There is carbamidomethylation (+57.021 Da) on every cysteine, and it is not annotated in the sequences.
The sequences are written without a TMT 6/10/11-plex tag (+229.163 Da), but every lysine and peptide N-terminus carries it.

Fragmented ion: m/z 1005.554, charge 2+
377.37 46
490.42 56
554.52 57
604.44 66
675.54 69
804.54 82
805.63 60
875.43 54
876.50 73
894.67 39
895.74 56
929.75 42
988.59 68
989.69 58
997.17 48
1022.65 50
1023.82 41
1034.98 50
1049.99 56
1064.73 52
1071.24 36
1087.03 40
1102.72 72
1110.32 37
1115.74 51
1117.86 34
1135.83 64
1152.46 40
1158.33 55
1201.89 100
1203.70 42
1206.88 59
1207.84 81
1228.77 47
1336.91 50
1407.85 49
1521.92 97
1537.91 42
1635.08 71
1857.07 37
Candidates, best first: {"FLNAEALQSYVAWLR": 0.99}
Modifications: only the fixed ones
Intensity explained: 33%
Backbone bonds with an ion: 9 of 14
Measured neutral mass: 2009.093 Da
Ions assigned:
mz,ion
377.37,b1
490.42,b2
604.44,b3
675.54,b4
804.54,b5
875.43,b6
894.67,y7
988.59,b7
1022.65,y8
1023.82,y8 isotope
1135.83,y9
1203.70,b9
1206.88,y10

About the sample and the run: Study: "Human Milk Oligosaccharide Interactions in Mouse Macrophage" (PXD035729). Taxon: Mus musculus. Sample conditions: strain: RAW 264.7; material: macrophage cells; extract: streptavidin enrichment of probe-crosslinked proteins. The protease here was trypsin. The data were collected using CID fragmentation. MS2 resolution: low (0.5 m/z tolerance).